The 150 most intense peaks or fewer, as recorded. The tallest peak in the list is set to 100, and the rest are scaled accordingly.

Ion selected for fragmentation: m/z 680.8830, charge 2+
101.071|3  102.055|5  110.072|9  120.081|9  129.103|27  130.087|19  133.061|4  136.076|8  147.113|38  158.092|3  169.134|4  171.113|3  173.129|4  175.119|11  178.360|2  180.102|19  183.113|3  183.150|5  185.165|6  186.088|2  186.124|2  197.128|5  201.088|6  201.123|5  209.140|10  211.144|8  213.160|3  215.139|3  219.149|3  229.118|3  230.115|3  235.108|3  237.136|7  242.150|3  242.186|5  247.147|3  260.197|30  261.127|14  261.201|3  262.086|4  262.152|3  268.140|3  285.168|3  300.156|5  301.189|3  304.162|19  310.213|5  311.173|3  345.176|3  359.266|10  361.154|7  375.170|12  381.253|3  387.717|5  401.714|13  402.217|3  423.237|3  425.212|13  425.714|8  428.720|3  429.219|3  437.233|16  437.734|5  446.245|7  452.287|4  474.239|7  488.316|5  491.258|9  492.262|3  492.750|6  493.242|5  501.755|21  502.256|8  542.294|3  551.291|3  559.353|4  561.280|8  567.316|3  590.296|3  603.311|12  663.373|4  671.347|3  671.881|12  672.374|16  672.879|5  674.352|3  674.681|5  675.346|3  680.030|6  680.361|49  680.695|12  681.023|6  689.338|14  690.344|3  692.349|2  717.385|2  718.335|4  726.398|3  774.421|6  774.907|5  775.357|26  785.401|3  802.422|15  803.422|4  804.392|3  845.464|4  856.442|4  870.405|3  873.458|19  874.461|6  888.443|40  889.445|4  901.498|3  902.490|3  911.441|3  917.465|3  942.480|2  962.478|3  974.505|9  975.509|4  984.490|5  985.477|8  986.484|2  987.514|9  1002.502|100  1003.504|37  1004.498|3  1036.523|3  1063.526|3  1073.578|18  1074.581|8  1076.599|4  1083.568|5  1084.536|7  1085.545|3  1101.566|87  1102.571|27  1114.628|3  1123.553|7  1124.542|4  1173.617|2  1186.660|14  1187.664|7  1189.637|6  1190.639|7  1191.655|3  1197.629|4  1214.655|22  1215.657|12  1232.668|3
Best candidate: QRFEQLAEVIK
ID confidence: 0.99
Modifications: none
Calculated mass: 1359.7510 Da
Intensity explained: 58%
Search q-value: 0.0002
Source protein: Transcriptional regulator, LysR family (VC_2636, Q9KNU4)
Protein's organism: Vibrio cholerae
Measured neutral mass: 1359.751 Da
Order not shown by the fragments: Q1-R2, F3-E4
Identified fragments: y1+ +K (147.113), y2+ +I (260.197), y3+ +V (359.266), y9+ (1076.599), b2+ +QR (285.168), b4+ +FE (561.280), b5+ +Q (689.338), b5++ (345.176), b6+ +L (802.422), b6++ (401.714), b7+ +A (873.458), b7++ (437.233), b8+ +E (1002.502), b8++ (501.755), b9+ +V (1101.566), b9++ (551.291), b10+ +I (1214.655), y1-H2O+ (129.103), y1-NH3+ (130.087), y2-H2O+ (242.186), b2-NH3+ (268.140), b6-NH3+ (785.401), b7-NH3++ (428.720), b8-H2O+ (984.490), b8-NH3+ (985.477), b8-H2O++ (492.750), b8-NH3++ (493.242), b9-H2O+ (1083.568), b9-NH3+ (1084.536), b10-NH3+ (1197.629), a1+ (101.071), a7+ (845.464), a8+ (974.505), a9+ (1073.578), a10+ (1186.660), parent-H2O++ (671.881), parent-NH3++ (672.374), internal VI-CO (185.165), internal AE (201.088), internal EV-CO (201.123), internal VI (213.160), internal EV (229.118), internal QL (242.150), internal AEV (300.156), E immonium (102.055), F immonium (120.081), y2+ iso1 (261.201), b6++ iso1 (402.217), b7-NH3++ iso1 (429.219), b7++ iso1 (437.734), b8++ iso1 (502.256), parent-NH3++ iso1 (672.879), b5+ iso1 (690.344), b6+ iso1 (803.422), b7+ iso1 (874.461), a8+ iso1 (975.509), b8-NH3+ iso1 (986.484), b8+ iso1 (1003.504), a9+ iso1 (1074.581), b9-NH3+ iso1 (1085.545), b9+ iso1 (1102.571), a10+ iso1 (1187.664), b10+ iso1 (1215.657)
Likely also present: IM[Oxidation]NVLGDAIDER, charge 2, m/z 681.34; its peaks: y1+ (175.119), b2+ (261.127), y2+ (304.162), b3+ (375.170), b4+ (474.239), y5+ (603.311), y6+ (718.335), y7+ (775.357), y8+ (888.443), y9+ (987.514)

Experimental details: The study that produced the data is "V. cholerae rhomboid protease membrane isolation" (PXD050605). Organism(s): Vibrio cholerae O1 biovar El Tor str. N16961. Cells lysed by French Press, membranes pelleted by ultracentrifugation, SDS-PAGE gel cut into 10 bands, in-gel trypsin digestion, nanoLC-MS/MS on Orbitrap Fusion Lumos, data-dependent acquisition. The sample: strain: N16961; material: membrane fraction; fraction: gel band 10. Cleavage enzyme: trypsin. The mass spectrometer used for acquisition was Orbitrap Fusion Lumos.